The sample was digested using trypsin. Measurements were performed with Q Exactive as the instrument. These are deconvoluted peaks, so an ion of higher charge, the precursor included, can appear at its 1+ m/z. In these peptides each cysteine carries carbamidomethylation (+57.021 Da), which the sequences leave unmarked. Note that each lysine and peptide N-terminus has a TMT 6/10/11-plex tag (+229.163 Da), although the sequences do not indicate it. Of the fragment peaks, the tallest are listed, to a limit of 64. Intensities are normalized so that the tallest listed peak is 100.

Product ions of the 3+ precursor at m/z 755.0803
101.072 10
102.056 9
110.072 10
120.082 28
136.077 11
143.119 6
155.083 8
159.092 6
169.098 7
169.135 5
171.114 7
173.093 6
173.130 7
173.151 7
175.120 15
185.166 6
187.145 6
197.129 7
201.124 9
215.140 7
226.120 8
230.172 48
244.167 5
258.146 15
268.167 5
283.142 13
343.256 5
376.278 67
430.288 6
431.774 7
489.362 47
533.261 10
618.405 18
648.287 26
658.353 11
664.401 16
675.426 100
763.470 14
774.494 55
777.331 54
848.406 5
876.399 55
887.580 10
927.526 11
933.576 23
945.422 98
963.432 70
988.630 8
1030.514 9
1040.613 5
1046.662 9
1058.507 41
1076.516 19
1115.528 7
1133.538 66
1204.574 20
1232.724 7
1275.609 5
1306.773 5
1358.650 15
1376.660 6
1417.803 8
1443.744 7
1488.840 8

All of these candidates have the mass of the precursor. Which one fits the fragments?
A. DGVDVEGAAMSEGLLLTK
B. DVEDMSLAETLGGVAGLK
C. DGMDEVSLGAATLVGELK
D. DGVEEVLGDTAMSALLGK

C

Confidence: very strong, 99%
Peak annotations: imm. E 102.056 | internal-LG-CO 143.119 | internal-AT-H2O 155.083 | internal-LG 171.114 | internal-AT 173.093 | internal-SL-CO 173.130 | internal-TL-CO 187.145 | internal-TL-H2O 197.129 | internal-SL 201.124 | internal-TL 215.140 | tag ion 230.172 | internal-SLG 258.146 | y1 376.278 | y2 489.362 | b3 533.261 | y3 618.405 | b4 648.287 | y4 675.426 | y5 774.494 | b5 777.331 | a6 848.406 | b6 876.399 | y6 887.580 | b7-H2O 945.422 | b7 963.432 | y7 988.630 | b8-H2O 1058.507 | b8 1076.516 | b9-H2O 1115.528 | b9 1133.538 | b10 1204.574 | b11 1275.609 | b12-H2O 1358.650 | b12 1376.660